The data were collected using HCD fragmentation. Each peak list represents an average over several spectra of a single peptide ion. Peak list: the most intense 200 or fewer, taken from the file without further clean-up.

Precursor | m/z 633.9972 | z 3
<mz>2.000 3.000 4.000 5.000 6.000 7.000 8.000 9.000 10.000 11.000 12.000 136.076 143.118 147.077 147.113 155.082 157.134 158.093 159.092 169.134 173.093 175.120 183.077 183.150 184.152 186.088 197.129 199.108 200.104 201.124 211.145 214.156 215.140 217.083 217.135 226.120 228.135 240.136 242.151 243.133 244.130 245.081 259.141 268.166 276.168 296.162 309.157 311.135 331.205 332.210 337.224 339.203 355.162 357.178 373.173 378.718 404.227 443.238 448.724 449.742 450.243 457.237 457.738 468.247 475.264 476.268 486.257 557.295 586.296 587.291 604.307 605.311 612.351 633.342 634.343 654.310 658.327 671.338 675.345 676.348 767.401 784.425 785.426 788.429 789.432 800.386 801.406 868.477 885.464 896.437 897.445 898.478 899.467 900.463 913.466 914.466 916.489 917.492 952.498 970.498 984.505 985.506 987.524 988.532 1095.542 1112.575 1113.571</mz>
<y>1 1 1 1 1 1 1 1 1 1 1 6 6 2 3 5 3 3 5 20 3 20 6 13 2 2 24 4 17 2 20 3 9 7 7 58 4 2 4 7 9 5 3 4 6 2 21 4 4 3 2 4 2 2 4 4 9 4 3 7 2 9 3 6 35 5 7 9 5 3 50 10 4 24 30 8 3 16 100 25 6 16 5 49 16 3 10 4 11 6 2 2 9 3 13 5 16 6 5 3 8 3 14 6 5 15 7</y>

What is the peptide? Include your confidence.
DEKIANLEAQLAEAQTR [firm]

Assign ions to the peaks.
- 675.35: y6
- 604.31: y5
- 788.43: y7
- 475.26: y4
- 676.35: y6 13C
- 175.12: y1
- 200.10: AQ internal
- 789.43: y7 13C
- 671.34: b6
- 784.43: b7
- 916.49: y8
- 987.52: y9
- 913.47: b8
- 885.46: a8
- 605.31: y5 13C
- 557.30: b5
- 457.24: b8++
- 404.23: y3
- 215.14: LE-CO internal
- 899.47: y8-NH3
- 654.31: b6-NH3
- 984.51: b9
- 217.08: a2
- 449.74: y8-H2O++
- 243.13: LE internal
- 486.26: b4
- 896.44: b8-NH3
- 468.25: b4-H2O
- 988.53: y9 13C
- 276.17: y2
- 767.40: b7-NH3
- 917.49: y8 13C
- 476.27: y4 13C
- 914.47: b8 13C
- 785.43: b7 13C
- 586.30: y5-H2O
- 1095.54: b10-NH3
- 373.17: b3
- 228.14: NL internal
- 242.15: QL internal
- 970.50: y9-NH3
- 985.51: b9 13C
- 259.14: y2-NH3
- 214.16: QL-CO internal
- 587.29: y5-H2O 13C
- 457.74: b8++ 13C
- 158.09: y1-NH3
- 900.46: y8-NH3 13C
- 448.72: b8-NH3++
- 450.24: y8-H2O++ 13C
- 897.45: b8-NH3 13C
- 898.48: y8-H2O
- 355.16: b3-H2O
- 357.18: NLE internal
- 186.09: AN internal